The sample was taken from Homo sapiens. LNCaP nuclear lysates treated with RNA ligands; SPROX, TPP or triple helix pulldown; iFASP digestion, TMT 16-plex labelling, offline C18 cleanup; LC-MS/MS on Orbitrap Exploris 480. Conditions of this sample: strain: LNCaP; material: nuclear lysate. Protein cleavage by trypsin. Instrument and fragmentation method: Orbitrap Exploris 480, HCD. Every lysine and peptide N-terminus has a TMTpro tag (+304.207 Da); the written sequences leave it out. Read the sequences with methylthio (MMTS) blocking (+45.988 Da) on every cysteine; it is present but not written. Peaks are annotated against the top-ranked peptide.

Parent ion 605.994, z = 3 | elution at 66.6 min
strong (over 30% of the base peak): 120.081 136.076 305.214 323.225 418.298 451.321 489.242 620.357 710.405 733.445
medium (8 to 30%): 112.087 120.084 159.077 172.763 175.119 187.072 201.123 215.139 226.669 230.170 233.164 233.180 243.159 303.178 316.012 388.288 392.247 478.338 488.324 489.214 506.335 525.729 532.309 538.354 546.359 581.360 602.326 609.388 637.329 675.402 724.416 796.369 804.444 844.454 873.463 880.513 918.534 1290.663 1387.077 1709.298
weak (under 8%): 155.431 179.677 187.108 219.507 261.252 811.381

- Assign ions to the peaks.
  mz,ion
112.09,immonium R-17
136.08,immonium Y
175.12,y1
303.18,y2
305.21,cleaved tag
418.30,b1
489.24,y4
581.36,b2
602.33,y5
710.41,b3
844.45,y7
873.46,b4

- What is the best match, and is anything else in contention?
  IYEYVEILGEQR (99%)

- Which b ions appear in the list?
  b1, b2, b3 and b4.

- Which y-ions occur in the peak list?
  y1, y2, y4, y5 and y7.

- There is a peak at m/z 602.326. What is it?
  m/z: 602.326 | Ion: y5 | Description: the last 5 residues (LGEQR), charge 1+

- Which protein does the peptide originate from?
  Splicing factor 3A subunit 3 (SF3A3, Q12874), residues 327 to 338.